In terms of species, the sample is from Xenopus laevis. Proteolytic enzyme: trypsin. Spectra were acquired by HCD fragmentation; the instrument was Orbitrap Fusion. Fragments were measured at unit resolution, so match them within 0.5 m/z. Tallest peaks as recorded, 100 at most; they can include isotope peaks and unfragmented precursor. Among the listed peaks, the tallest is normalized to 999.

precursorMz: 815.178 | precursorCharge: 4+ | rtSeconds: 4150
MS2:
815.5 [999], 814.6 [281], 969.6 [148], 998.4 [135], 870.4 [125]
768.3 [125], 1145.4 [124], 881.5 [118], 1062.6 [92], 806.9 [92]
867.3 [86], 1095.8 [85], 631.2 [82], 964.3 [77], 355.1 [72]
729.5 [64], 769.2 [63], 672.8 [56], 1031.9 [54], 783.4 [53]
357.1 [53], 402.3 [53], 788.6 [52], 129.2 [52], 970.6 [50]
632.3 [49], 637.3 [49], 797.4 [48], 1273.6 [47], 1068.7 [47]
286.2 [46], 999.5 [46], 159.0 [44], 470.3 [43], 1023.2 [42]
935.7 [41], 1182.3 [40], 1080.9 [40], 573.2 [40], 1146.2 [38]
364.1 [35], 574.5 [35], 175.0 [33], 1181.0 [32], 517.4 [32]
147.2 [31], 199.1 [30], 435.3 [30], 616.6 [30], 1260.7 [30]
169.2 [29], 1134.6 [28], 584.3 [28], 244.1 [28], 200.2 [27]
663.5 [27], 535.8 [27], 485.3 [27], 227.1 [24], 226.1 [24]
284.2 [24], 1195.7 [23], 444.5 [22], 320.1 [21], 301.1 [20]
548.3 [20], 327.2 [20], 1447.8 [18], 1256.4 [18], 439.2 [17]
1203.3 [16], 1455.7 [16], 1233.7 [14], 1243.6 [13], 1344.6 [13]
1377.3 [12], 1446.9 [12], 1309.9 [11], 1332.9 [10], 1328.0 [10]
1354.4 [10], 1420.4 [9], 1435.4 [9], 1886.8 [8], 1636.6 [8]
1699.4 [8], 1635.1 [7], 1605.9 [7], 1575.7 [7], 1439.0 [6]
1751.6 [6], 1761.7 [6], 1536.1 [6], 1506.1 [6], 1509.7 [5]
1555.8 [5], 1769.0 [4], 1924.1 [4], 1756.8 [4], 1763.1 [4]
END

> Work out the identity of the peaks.
147.2 y1 +K; 470.3 y4 +PIL; 584.3 y5 +N; 783.4 y7 +AQ; 870.4 y8 +S; 969.6 y9 +V; 485.3 y9++; 1068.7 y10 +V; 1233.7 y22++; 1447.8 y26++; 227.1 b2 +LI; 364.1 b3 +H; 435.3 b4 +A; 548.3 b5 +L; 663.5 b6 +D; 1260.7 b11; 1446.9 b12 +W; 1575.7 b13 +E; 788.6 b13++; 1761.7 b15 +GE; 881.5 b15++; 1031.9 b18++ +QGD; 1095.8 b19++ +Q; 1145.4 b20++ +V; 1273.6 b23++ +VSA; 355.1 y3-H2O; 1243.6 b11-NH3; 199.1 a2; 159.0 immonium W; 970.6 y9 isotope

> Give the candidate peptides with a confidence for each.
{"LIHALDERAQLWEGEQGDQVVSAQNPILK": "99%"}

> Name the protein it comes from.
Serrate RNA effector molecule homolog B (srrt-b, Q6INH5), residues 511 to 539 (shared; other genes: 1).

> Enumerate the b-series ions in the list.
b2, b3, b4, b5, b6, b11, b12, b13, b15, b18, b19, b20 and b23.